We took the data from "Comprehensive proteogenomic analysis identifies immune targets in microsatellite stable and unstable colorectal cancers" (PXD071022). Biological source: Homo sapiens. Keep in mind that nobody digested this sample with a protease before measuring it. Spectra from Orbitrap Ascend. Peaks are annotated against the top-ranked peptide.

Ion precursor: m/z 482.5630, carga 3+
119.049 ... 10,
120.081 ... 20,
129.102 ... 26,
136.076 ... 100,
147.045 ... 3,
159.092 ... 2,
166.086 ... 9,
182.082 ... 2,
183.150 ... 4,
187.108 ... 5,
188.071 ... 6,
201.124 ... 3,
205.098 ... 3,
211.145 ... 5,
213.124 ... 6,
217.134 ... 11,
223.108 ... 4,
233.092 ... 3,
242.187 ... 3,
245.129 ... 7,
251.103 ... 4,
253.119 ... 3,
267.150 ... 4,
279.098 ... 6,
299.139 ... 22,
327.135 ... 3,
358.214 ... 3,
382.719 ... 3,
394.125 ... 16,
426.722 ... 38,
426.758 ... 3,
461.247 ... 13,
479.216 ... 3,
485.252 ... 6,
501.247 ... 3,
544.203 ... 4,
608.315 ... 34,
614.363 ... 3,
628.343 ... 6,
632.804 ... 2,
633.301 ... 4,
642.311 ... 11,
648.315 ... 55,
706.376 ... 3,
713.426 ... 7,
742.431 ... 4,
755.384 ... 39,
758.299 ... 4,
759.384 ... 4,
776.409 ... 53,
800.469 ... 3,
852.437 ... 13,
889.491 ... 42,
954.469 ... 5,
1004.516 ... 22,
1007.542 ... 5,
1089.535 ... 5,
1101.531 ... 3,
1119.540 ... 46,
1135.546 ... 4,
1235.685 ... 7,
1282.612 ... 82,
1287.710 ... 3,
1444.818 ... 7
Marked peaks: y1 at 166.086, y3 at 485.252, y4 at 648.315, y5 at 776.409, y6 at 889.491, y7 at 1004.516, y8 at 1119.540, y9 at 1282.612, b2 at 327.135, y5-NH3 at 759.384, y8-H2O at 1101.531, y9-H2O++ at 632.804, y9-NH3++ at 633.301, a2 at 299.139, int LK at 242.187, int YD-CO at 251.103, int YD at 279.098, int YDD at 394.125, imm F at 120.081, imm Y at 136.076
Possible peptides:
* YYDDLKYRYF | very strong, 99%
Modified residues: none; Error: +0.6 ppm; Explained intensity: 60%; Bonds covered: 8 of 9; Precursor neutral mass: 1444.667 Da; Order not shown by the fragments: R8-Y9